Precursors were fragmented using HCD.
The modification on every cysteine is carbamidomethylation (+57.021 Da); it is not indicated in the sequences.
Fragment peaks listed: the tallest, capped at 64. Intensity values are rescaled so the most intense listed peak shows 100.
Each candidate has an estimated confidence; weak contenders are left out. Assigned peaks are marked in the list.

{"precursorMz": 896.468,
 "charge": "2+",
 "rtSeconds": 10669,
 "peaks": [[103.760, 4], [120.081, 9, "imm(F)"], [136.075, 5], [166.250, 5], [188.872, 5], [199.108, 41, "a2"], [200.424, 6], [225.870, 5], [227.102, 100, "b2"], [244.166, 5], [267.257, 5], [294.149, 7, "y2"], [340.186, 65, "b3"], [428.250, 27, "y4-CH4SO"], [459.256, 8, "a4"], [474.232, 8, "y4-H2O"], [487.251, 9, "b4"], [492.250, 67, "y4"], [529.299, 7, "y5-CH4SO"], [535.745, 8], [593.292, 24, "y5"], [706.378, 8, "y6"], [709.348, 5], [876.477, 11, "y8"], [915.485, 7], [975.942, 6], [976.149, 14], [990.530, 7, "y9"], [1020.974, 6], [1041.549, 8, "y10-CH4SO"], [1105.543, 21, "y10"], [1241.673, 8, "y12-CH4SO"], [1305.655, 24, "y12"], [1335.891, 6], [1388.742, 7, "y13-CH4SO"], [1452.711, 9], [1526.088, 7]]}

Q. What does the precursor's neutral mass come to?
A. 1790.921 Da, which is the difference m/z − 1.00728 multiplied by 2.

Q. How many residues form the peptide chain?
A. Peptide length = 16 residues.

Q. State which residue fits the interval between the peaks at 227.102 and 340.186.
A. The difference is 113.084, which corresponds to leucine or isoleucine (L/I), residue mass 113.084.

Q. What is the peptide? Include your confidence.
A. PELFSIDNGLLTPTM(+15.99)K [0.99]